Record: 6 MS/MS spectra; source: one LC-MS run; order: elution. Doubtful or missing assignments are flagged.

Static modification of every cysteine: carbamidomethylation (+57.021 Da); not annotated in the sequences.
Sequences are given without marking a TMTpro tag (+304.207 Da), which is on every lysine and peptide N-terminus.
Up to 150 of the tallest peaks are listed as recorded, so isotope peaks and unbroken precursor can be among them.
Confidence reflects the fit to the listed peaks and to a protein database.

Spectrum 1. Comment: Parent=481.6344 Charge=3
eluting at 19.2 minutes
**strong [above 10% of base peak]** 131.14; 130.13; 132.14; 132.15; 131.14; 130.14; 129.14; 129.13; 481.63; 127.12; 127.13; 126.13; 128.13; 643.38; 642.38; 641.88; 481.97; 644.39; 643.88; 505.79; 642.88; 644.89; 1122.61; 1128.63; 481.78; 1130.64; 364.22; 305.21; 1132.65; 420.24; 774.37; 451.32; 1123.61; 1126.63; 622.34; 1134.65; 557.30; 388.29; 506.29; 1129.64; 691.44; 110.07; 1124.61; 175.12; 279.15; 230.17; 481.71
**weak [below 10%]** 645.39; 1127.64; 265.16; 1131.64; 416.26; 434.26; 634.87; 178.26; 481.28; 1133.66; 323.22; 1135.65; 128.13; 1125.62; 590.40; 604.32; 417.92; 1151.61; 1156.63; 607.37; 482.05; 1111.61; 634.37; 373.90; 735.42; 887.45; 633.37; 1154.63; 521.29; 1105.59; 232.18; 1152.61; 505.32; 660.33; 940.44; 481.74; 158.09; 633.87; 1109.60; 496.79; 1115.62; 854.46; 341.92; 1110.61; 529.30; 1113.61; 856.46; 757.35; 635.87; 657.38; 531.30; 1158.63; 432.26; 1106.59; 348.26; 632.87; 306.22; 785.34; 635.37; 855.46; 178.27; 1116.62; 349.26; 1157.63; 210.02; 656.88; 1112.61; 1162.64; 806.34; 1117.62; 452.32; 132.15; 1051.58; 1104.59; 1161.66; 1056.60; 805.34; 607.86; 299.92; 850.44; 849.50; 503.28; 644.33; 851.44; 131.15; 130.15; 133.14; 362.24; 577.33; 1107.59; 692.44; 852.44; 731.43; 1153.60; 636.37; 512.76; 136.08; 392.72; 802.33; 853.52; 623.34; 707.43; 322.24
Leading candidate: ESTITRK
Estimated probability: 85%
Next best: none of these [15%]
Cleavages seen: 5 of 6
Marked peaks:
reporter 126.13
reporter 127.12
reporter 127.13
reporter 128.13
reporter 128.13
reporter 129.13
reporter 129.14
reporter 130.13
reporter 130.14
reporter 130.15
reporter 131.14
reporter 131.14
reporter 131.15
reporter 132.14
reporter 132.15
reporter 132.15
reporter 133.14
cleaved tag 305.21
cleaved tag M+1 306.22
b1 434.26
y1 451.32
y1 M+1 452.32
precursor+++ 481.63
b6++ 496.79
b2-H2O 503.28
y6++ 505.32
b2 521.29
y2-NH3 590.40
b3-H2O 604.32
b3 622.34
b3 M+1 623.34
y3-NH3 691.44
y3-NH3 M+1 692.44
a4 707.43
b4 735.42

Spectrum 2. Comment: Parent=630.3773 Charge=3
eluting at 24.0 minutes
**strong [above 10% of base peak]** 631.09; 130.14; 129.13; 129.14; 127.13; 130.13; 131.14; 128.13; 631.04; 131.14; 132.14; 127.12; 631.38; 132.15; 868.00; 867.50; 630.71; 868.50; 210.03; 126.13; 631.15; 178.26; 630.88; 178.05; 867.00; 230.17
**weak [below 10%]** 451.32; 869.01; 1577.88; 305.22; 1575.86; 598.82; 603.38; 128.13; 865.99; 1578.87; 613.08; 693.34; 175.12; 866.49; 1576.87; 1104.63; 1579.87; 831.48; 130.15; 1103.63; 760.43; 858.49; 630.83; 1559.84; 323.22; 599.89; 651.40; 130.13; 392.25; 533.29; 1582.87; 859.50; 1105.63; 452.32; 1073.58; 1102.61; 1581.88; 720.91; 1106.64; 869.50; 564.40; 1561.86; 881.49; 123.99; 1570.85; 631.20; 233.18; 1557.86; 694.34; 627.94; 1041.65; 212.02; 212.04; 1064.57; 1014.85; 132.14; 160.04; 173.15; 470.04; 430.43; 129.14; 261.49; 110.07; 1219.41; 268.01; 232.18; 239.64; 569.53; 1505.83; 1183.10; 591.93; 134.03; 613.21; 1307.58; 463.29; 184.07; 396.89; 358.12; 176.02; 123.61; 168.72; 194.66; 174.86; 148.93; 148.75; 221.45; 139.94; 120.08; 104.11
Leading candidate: unassigned

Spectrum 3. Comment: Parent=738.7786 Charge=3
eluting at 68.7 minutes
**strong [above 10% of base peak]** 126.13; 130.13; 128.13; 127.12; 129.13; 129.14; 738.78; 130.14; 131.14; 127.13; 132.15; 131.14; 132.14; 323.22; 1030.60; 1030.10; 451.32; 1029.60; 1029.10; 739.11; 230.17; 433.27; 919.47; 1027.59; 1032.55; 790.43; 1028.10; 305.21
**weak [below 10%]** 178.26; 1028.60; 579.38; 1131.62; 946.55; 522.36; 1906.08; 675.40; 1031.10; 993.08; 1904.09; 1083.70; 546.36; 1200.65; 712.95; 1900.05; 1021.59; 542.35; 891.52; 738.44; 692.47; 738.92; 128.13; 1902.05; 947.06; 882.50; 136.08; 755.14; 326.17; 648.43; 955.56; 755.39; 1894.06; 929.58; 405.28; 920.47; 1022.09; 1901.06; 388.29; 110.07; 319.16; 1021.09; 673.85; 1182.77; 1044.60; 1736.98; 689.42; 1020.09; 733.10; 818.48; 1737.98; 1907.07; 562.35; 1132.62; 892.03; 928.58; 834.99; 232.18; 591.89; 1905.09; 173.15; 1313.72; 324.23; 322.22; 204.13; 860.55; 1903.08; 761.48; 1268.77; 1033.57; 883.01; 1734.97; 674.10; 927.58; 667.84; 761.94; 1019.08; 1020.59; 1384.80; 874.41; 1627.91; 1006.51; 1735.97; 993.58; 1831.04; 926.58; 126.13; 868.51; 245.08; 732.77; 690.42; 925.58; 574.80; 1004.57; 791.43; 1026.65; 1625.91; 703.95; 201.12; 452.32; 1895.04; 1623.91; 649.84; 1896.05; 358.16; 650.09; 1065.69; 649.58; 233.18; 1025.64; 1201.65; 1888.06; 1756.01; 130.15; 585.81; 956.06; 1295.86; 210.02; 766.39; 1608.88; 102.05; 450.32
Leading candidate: QIEEQTVKAQK
Estimated probability: 25%
Next best: none of these [75%]
Marked peaks:
Imm-E 102.05
reporter 126.13
reporter 126.13
reporter 127.12
reporter 127.13
reporter 128.13
reporter 128.13
reporter 129.13
reporter 129.14
reporter 130.13
reporter 130.14
reporter 130.15
reporter 131.14
reporter 131.14
reporter 132.14
reporter 132.15
cleaved tag 305.21
a1 405.28
b1 433.27
y1 451.32
y1 M+1 452.32
b2 546.36
y2-NH3 562.35
y2 579.38
b3 675.40
precursor-H2O+++ 732.77
precursor-NH3+++ 733.10
precursor+++ 738.78
precursor+++ M+1 739.11
b9++ 818.48
y9++ 834.99
b10++ 882.50
b10++ M+1 883.01
y10++ 891.52
y10++ M+1 892.03
y4-NH3 1065.69

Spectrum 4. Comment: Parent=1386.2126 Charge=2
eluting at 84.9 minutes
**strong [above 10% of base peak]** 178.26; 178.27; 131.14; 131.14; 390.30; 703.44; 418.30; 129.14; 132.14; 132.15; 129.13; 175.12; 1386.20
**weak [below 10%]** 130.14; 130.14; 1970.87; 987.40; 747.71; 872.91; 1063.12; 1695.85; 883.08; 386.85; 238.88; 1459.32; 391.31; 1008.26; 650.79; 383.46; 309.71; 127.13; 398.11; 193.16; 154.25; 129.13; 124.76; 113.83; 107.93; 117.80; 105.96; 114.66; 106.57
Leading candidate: unassigned

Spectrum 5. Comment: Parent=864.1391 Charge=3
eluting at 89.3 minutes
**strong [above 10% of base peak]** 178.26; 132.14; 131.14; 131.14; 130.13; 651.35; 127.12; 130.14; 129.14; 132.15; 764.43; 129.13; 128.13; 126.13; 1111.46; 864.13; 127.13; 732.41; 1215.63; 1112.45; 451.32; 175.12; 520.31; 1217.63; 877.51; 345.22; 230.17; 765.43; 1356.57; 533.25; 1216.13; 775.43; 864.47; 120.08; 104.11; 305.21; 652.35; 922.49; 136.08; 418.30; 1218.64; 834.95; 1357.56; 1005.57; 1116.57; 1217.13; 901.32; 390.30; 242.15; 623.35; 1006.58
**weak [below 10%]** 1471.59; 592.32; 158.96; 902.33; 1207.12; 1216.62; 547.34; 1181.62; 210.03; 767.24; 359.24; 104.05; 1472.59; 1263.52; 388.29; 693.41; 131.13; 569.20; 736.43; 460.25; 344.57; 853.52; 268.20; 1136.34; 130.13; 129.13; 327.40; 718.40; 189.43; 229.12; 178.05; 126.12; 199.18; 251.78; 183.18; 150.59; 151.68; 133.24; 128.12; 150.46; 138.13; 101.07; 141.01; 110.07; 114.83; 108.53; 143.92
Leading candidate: LENGGFPYEKDLMEAIR
Estimated probability: 80%
Next best: none of these [20%]
Marked peaks:
Imm-M 104.05
Imm-F 120.08
reporter 126.12
reporter 126.13
reporter 127.12
reporter 127.13
reporter 128.12
reporter 128.13
reporter 129.13
reporter 129.13
reporter 129.14
reporter 130.13
reporter 130.13
reporter 130.14
reporter 131.13
reporter 131.14
reporter 131.14
reporter 132.14
reporter 132.15
Imm-Y 136.08
y1 175.12
cleaved tag 305.21
y3 359.24
a1 390.30
b1 418.30
b2 547.34
b4 718.40
y6 732.41
b5 775.43
y11++ 834.95
precursor+++ 864.13
precursor+++ M+1 864.47
b6 922.49
b14++ 1116.57

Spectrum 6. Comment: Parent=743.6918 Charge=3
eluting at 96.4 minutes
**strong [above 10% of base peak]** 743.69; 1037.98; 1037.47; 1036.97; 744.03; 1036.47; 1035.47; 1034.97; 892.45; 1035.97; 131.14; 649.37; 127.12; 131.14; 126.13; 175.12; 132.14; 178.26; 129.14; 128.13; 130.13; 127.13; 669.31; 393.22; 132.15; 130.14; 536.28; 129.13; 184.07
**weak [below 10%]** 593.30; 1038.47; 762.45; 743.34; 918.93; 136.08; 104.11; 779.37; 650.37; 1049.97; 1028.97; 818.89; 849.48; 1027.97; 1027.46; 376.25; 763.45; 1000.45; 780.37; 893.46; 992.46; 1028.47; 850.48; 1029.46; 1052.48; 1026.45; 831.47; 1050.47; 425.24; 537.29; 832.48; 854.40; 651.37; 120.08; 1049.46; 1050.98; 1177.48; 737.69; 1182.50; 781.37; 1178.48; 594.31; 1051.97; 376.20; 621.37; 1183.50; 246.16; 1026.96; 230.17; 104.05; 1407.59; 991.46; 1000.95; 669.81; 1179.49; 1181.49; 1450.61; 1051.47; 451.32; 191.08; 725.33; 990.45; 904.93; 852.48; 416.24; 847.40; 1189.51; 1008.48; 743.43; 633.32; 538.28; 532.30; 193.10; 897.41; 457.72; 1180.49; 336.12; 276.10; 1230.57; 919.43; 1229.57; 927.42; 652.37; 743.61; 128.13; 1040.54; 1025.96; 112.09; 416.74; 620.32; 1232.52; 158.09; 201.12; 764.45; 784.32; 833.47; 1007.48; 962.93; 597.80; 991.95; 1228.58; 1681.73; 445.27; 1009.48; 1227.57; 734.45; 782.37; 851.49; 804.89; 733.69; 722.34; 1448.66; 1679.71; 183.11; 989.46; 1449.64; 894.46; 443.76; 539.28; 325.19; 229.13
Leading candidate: no confident match

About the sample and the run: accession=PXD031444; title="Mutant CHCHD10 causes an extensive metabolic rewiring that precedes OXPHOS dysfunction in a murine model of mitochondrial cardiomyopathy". Sample organism: Mus musculus. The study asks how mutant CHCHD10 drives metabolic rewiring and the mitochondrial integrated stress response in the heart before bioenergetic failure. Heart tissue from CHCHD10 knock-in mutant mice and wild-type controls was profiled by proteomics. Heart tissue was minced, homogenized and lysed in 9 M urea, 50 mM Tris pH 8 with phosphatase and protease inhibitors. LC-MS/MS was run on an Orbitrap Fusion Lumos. The peptides result from digestion with trypsin. Mass spectrometer Orbitrap Fusion Lumos, fragmentation HCD.